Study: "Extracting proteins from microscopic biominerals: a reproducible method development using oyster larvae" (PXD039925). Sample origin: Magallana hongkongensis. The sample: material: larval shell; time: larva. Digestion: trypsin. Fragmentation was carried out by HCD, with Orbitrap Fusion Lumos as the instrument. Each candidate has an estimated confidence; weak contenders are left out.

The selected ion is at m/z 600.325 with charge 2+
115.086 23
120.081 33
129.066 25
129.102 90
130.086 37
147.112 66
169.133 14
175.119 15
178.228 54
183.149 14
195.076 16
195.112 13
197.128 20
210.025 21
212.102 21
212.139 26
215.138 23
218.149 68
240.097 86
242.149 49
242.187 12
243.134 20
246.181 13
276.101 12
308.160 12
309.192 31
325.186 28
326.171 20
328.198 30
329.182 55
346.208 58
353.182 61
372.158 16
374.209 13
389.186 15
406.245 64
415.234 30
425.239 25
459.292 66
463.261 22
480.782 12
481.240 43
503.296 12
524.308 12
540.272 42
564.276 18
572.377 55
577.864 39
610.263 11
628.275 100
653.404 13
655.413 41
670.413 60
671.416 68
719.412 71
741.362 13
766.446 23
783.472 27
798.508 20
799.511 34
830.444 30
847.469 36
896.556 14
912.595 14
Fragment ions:
- y1 +K, 147.112
- y2 +A, 218.149
- y3 +Q, 346.208
- y4 +L, 459.292
- y5 +L, 572.377
- y6 +M(ox), 719.412
- y7 +Q, 847.469
- y8^2 +L, 480.782
- b2 +(pyro)-QQ, 240.097
- b3 +L, 353.182
- b4 +Q, 481.240
- b5 +M(ox), 628.275
- b6 +L, 741.362
- y1-H2O, 129.102
- y1-NH3, 130.086
- y3-H2O, 328.198
- y3-NH3, 329.182
- y6-CH4SO, 655.413
- y7-CH4SO, 783.472
- y7-NH3, 830.444
- y8-CH4SO, 896.556
- b5-CH4SO, 564.276
- b5-H2O, 610.263
- a2, 212.102
- a3, 325.186
- int QL, 242.149
- int QM(ox), 276.101
- int M(ox)LL, 374.209
- int LQM(ox), 389.186
Potential peptides:
  (pyro)-QQLQM(ox)LLQAK | 0.99
PTMs: cyclisation to pyroglutamate on the N-terminus and oxidation on M5
Calculated mass: 1198.6380 Da
Intensity explained: 58%
Bond coverage: 8 of 9